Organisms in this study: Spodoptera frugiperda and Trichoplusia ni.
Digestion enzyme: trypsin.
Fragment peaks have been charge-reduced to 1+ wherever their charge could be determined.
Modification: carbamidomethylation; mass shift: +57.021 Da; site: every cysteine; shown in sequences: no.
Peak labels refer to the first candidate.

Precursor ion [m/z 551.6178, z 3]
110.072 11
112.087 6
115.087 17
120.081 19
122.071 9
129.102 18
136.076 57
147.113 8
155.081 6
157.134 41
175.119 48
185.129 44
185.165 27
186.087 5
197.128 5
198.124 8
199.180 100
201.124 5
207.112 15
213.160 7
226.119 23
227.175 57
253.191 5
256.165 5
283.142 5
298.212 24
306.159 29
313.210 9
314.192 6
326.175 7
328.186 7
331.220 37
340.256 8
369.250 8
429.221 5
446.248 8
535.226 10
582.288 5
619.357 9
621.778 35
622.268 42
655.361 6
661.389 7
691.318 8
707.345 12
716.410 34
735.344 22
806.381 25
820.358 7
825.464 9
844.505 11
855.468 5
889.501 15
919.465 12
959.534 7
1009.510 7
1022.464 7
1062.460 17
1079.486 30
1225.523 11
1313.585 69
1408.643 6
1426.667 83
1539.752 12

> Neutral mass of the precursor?
1651.832 Da, where the mass equals 3 times (m/z − 1.00728).

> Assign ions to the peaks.
175.12 = y1 +R, 331.22 = y2 +R, 446.25 = y3 +D, 1022.46 = y8, 1079.49 = y9 +G, 621.78 = y10²⁺ +Y, 1313.59 = y11 +A, 1426.67 = y12 +L, 1539.75 = y13 +L, 227.18 = b2 +LL, 340.26 = b3 +L, 313.21 = y2-H2O, 314.19 = y2-NH3, 429.22 = y3-NH3, 691.32 = y5-NH3, 820.36 = y6-NH3, 1062.46 = y9-NH3, 1225.52 = y10-NH3, 199.18 = a2, 157.13 = internal LA-CO, 185.13 = internal LA, 186.09 = internal GQ, 298.21 = internal LLA, 112.09 = immonium R-NH3, 120.08 = immonium F, 136.08 = immonium Y

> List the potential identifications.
{"LLLAYGGQEFDDRR": 0.99}

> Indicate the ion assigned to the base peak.
m/z 199.180 is due to a2, that is, the first 2 residues (LL), charge 1+, minus CO.